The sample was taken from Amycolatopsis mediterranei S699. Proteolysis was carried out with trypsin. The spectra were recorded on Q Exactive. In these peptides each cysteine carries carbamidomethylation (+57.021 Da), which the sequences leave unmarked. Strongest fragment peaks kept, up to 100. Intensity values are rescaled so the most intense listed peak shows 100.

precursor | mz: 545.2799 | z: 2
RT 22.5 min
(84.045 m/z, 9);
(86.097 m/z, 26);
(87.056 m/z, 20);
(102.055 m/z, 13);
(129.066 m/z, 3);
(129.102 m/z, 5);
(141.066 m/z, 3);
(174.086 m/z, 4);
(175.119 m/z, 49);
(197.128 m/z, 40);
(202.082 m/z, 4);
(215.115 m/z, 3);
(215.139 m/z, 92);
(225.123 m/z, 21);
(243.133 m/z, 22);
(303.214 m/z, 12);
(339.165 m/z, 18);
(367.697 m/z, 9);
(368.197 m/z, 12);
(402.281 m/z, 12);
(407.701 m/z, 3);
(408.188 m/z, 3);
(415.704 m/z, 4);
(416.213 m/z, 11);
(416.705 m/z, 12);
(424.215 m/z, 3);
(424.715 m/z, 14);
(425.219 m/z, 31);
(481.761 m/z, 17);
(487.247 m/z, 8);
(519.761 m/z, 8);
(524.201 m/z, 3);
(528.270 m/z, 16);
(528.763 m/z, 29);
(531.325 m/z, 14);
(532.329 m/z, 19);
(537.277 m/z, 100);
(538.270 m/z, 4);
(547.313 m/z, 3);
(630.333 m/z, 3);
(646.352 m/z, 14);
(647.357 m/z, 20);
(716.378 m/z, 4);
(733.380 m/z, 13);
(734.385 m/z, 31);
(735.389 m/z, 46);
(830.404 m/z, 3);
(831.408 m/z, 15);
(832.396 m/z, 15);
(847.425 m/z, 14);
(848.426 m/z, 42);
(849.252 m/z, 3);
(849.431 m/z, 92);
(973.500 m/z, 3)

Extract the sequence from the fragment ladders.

The uncharged mass of the precursor at m/z 545.2799 (2+) is 1088.545 Da.

The y ions, taken from the C-terminus, build up from water plus a proton (19.018):
y1 175.119: +156.101 = R
y2 303.214: +128.095 = K
y3 402.281: +99.067 = V
y4 531.325: +129.044 = E
y5 646.352: +115.027 = D
y6 733.380: +87.028 = S
y7 847.425: +114.045 = N
Step from the final y ion to the whole peptide (MH+): 242.13 = tentatively E + L/I, or K + N, order unknown

So far the sequence reads <242.13>NSDEVKR, with masses in place of the unread parts.

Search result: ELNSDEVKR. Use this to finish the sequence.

242.13: EL, 242.127 by calculation
Whole peptide: calculated 1088.546 Da, measured 1088.545.

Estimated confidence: almost certain
Ion assignments: 84.045 [Imm-E-18] | 86.097 [Imm-L/I] | 87.056 [Imm-N] | 102.055 [a1] | 175.119 [y1] | 215.139 [a2] | 225.123 [b2-18] | 243.133 [b2] | 303.214 [y2] | 339.165 [b3-18] | 402.281 [y3] | 415.704 [y7-17(2+)] | 424.215 [y7(2+)] | 531.325 [y4] | 646.352 [y5] | 733.380 [y6] | 830.404 [y7-17] | 847.425 [y7]